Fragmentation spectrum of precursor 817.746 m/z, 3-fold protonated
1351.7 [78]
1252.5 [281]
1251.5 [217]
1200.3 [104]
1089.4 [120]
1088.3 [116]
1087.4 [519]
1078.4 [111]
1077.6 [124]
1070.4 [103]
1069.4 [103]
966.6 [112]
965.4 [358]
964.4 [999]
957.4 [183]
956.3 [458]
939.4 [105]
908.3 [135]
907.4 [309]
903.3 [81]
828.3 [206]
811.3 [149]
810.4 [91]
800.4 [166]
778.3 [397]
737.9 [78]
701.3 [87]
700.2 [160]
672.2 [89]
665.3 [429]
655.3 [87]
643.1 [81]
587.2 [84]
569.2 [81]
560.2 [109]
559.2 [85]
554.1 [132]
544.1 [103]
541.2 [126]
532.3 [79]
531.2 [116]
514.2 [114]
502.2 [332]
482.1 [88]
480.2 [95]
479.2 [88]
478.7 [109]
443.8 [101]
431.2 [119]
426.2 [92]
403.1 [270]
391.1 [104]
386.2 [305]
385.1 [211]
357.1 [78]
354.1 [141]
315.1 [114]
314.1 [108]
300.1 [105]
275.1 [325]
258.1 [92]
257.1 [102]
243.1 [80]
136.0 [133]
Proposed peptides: {"LGVDEWQQMLSSLGELYVQGAK": "99%"}
Formula: C109H171N27O35S; Theoretical neutral mass: 2450.2152 Da; Intensity explained: 61%; Source protein: Beta-ketoacyl synthase (Tery_3819, Q10Y11); Residues: 849-870; Order not shown by the fragments: L1-D4, G20-K22
Fragment assignments:
y9: 964.4
b9: 1087.4
b8: 956.3
y6: 665.3
y7: 778.3
y9 13C: 965.4
y5: 502.2
y3: 275.1
y8: 907.4
y4: 403.1
y12: 1251.5
b4: 385.1
b7: 828.3
b8 13C: 957.4
b6: 700.2
y8 13C: 908.3
immonium Y: 136.0
y10: 1077.6
b9 13C: 1088.3
b5: 514.2
b8-NH3: 939.4
b9-NH3: 1070.4
b9-H2O: 1069.4
y3-H2O: 257.1
a6: 672.2
b6 13C: 701.3
a4: 357.1

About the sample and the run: This one is from Trichodesmium erythraeum IMS101. Recorded for this sample: strain: IMS101. Digest: trypsin. For these measurements the instrument was Orbitrap Fusion. Expect fragment mass errors of up to 0.5 m/z.